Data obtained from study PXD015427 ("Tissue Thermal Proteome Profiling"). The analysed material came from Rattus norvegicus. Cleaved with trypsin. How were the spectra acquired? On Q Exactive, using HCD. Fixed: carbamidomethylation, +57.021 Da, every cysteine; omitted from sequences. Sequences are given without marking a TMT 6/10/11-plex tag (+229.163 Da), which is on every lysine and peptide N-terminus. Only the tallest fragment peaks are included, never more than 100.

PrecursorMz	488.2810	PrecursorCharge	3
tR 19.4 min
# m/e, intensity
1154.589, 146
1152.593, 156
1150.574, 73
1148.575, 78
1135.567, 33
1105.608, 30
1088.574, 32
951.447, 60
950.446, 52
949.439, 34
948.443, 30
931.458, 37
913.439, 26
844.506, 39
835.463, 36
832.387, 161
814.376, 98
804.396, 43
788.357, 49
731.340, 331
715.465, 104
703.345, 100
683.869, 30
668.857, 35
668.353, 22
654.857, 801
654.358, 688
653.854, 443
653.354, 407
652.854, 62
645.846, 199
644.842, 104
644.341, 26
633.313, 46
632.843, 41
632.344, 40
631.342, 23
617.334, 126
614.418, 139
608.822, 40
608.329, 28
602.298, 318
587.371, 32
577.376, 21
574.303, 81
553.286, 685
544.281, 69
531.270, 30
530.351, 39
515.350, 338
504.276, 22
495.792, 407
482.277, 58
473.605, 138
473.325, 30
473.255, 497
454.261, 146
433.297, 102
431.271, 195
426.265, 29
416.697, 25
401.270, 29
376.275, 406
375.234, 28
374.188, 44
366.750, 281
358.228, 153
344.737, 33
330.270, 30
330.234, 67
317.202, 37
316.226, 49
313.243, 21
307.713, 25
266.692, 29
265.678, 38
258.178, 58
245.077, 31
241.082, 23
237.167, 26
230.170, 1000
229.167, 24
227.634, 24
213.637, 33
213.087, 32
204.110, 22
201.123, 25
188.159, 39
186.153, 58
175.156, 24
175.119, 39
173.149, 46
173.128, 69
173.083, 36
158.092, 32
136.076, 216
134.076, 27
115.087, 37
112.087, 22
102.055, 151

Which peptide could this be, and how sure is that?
{"QDEETVRK": "99%"}

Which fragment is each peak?
102.055 = imm(E), 112.087 = imm(R-NH3), 230.170 = cleaved tag, 258.178 = y2-NH3^2, 266.692 = y2^2, 307.713 = y3-NH3^2, 316.226 = y3^2, 330.234 = a1, 358.228 = b1, 366.750 = y4^2, 376.275 = y1, 431.271 = y5^2, 473.255 = b2, 482.277 = p-H2O^3, 495.792 = y6^2, 515.350 = y2-NH3, 544.281 = b7^2, 574.303 = a3, 602.298 = b3, 614.418 = y3-NH3, 703.345 = a4, 715.465 = y4-NH3, 731.340 = b4, 804.396 = a5, 814.376 = b5-H2O, 832.387 = b5, 844.506 = y5-NH3, 913.439 = b6-H2O, 931.458 = b6, 1088.574 = y7-NH3, 1105.608 = y7

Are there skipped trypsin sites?
1 skipped, after R7.